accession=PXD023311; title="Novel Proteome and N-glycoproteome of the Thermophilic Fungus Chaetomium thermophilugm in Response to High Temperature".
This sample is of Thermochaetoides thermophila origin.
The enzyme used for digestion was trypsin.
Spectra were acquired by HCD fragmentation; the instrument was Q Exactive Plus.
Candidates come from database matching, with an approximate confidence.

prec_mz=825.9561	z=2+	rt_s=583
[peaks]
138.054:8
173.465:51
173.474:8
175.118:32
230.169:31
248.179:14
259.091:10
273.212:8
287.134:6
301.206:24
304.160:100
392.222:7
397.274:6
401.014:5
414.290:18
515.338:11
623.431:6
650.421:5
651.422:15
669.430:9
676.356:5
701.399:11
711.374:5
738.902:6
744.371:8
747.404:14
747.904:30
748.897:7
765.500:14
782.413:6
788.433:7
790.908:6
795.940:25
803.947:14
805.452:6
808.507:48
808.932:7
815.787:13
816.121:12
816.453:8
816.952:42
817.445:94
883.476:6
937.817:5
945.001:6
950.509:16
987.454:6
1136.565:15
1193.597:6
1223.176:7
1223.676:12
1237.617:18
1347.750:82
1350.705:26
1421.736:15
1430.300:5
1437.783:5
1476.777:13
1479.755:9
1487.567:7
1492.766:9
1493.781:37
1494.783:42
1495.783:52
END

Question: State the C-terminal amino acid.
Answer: Arginine (R).

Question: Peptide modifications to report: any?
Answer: Yes, it is modified: a TMT 6/10/11-plex tag on the N-terminus and a TMT 6/10/11-plex tag on K8.

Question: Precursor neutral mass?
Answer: Computed: 1649.898 Da. Method: (m/z − 1.00728) × 2.

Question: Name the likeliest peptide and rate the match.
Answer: [TMT6plex]-ALTGESSK[TMT6plex]DER - 0.99

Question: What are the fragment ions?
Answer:
y_1	175.118
cleaved tag	230.169
a_1	273.212
y_2-NH3	287.134
b_1	301.206
y_2	304.160
b_2	414.290
b_3	515.338
b_5	701.399
b_10²⁺	738.902
b_6	788.433
prec-H2O²⁺	816.952
prec-NH3²⁺	817.445
y_6	950.509
y_8	1136.565
y_9	1237.617
b_9	1347.750
y_10	1350.705